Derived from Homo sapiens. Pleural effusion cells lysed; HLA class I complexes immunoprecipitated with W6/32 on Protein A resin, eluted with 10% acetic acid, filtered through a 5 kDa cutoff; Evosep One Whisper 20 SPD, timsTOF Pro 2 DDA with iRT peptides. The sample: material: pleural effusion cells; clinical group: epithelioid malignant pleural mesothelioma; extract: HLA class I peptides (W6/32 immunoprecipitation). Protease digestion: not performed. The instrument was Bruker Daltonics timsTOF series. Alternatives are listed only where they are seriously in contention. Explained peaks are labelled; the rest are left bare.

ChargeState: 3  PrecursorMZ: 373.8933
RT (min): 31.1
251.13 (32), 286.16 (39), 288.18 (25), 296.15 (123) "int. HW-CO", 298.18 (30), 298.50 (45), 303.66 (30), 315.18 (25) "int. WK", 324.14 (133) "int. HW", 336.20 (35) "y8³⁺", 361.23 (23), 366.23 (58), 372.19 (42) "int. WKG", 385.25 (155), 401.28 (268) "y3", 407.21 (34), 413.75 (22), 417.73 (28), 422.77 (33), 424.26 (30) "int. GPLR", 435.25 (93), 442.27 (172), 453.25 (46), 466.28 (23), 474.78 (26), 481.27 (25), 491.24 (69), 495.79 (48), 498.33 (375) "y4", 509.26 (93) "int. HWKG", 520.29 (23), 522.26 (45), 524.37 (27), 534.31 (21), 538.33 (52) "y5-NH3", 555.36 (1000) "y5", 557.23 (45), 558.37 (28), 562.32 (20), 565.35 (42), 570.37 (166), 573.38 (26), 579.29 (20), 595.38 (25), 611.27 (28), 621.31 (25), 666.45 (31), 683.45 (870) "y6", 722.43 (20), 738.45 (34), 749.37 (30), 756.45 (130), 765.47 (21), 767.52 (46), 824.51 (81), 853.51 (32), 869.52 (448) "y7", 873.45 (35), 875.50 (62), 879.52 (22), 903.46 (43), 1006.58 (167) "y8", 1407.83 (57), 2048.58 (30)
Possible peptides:
* IHWKGPLRL (0.99)
PTMs: none; Theoretical neutral mass: 1118.6713 Da; Share of listed intensity explained: 62%; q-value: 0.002; Protein: Presenilin-1 (PSEN1, P49768); Protein positions: 213-221; Organism: Homo sapiens; Precursor neutral mass: 1118.658 Da; Residues the ladder does not order: L7-L9